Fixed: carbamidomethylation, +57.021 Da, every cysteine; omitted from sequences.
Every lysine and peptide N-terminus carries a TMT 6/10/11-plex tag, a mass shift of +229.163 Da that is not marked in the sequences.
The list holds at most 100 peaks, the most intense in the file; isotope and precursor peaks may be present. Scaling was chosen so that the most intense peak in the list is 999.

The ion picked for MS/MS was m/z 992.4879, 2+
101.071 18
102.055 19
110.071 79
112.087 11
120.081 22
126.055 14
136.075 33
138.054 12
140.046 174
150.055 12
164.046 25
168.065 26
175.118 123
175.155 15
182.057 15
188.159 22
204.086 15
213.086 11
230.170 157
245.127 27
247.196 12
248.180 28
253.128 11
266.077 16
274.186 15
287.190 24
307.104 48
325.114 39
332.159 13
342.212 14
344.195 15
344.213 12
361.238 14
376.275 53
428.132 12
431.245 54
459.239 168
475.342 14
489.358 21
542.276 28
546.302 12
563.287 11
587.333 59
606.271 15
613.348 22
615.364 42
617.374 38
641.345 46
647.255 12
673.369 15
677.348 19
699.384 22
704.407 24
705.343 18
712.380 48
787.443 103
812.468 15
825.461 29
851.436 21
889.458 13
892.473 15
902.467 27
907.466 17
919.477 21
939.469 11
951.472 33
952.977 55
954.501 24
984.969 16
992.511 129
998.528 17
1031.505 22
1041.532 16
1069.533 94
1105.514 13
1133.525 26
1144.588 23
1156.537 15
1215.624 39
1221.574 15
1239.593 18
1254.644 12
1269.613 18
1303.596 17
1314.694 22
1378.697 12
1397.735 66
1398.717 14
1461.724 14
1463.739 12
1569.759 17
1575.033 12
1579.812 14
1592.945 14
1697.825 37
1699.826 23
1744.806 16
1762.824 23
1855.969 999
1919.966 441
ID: GGDM[Oxidation]VAIEDM[Oxidation]SPFVVR - 0.90
Error: -1.6 ppm; Explained intensity: 29%; Cleavages seen: 11 of 15; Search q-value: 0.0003; Precursor neutral mass: 1982.961 Da
Identified fragments: 102.055: imm(E) | 112.087: imm(R-NH3) | 120.081: imm(F) | 175.118: y1 | 230.170: tag ion | 274.186: y2 | 287.190: b1 | 344.213: b2 | 431.245: a3 | 459.239: b3 | 542.276: b4-CH4SO | 606.271: b4 | 617.374: y5 | 641.345: b5-CH4SO | 677.348: a5 | 704.407: y6 | 705.343: b5 | 712.380: b6-CH4SO | 787.443: y7-CH4SO | 825.461: b7-CH4SO | 851.436: y7 | 889.458: b7 | 902.467: y8-CH4SO | 954.501: b8-CH4SO | 1031.505: y9-CH4SO | 1069.533: b9-CH4SO | 1133.525: b9 | 1144.588: y10-CH4SO | 1215.624: y11-CH4SO | 1303.596: b11-CH4SO | 1314.694: y12-CH4SO | 1378.697: y12

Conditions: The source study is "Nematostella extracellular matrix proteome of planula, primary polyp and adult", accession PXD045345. The sample was sourced from Nematostella vectensis. Experimental condition: material: decellularized mesoglea (extracellular matrix). Protein cleavage by trypsin. The instrument in this experiment was Q Exactive.